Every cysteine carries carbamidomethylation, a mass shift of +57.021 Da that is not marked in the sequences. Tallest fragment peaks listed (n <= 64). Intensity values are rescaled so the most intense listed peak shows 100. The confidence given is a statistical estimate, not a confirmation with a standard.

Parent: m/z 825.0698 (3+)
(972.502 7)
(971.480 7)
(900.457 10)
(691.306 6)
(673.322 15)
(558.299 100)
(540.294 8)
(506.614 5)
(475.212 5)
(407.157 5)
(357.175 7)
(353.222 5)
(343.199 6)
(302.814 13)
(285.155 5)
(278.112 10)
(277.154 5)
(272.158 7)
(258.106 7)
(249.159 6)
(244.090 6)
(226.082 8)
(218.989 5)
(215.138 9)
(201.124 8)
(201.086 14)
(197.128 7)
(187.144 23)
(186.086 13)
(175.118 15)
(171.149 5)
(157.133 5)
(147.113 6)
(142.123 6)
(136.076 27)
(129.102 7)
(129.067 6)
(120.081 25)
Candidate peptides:
#1 AEGQEALNGLYNELANIDPTQGR, 90%
Modified residues: none; Elemental formula: C104H165N31O39; Calculated mass: 2472.1881 Da; Explained intensity: 62%; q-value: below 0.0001; Organism: Proteus mirabilis; Neutral mass: 2472.188 Da
Ions assigned: 175.118 [y1], 558.299 [y5], 673.322 [y6], 900.457 [y8], 971.480 [y9], 201.086 [b2], 258.106 [b3], 540.294 [y5-H2O], 186.086 [internal-GQ], 226.082 [internal-NE-H2O], 244.090 [internal-NE], 249.159 [internal-LY-CO], 277.154 [internal-LY], 278.112 [internal-YN], 285.155 [internal-LNG], 357.175 [internal-NEL], 407.157 [internal-YNE], 136.076 [immonium Y]

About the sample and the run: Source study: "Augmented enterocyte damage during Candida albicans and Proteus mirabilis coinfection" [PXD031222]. Species in the dataset: Candida albicans and Proteus mirabilis HI4320. Experimental condition: strain: HI4320; medium: KBM cell culture medium; treatment: none (unconditioned medium); time: 5 h. Digestion protease: trypsin. The experiment used Q Exactive HF as its mass spectrometer.